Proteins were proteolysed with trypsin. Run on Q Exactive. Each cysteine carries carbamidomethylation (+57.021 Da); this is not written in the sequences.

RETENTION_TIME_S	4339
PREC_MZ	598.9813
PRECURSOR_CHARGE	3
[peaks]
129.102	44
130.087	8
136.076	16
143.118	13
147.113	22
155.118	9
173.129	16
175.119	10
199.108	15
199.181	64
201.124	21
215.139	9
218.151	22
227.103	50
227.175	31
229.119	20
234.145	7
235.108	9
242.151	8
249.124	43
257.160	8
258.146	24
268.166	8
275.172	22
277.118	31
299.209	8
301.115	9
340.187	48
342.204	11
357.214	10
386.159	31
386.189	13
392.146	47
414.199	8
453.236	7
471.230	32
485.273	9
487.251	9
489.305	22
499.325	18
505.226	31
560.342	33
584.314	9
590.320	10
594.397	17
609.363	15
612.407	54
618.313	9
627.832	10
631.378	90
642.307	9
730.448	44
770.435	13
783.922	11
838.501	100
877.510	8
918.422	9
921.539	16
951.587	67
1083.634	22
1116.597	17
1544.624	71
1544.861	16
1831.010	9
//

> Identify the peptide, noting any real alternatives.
{"FEDLLGQDFVAATLQK": "99%"}

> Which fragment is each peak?
y_6 631.378 | b_3 392.146 | y_7 730.448 | y_1-H2O 129.102 | a_2 249.124 | y_5 560.342 | b_2 277.118 | b_4 505.226 | y_2-NH3 258.146 | y_2 275.172 | y_1 147.113 | y_4 489.305 | int. DLL 342.204 | y_7-NH3^2 357.214 | a_5 590.320 | int. GQD 301.115 | b_5 618.313 | b_8 918.422 | int. VAA 242.151 | y_1-NH3 130.087 | y_8 877.510 | int. LGQD 414.199 | y_2-H2O 257.160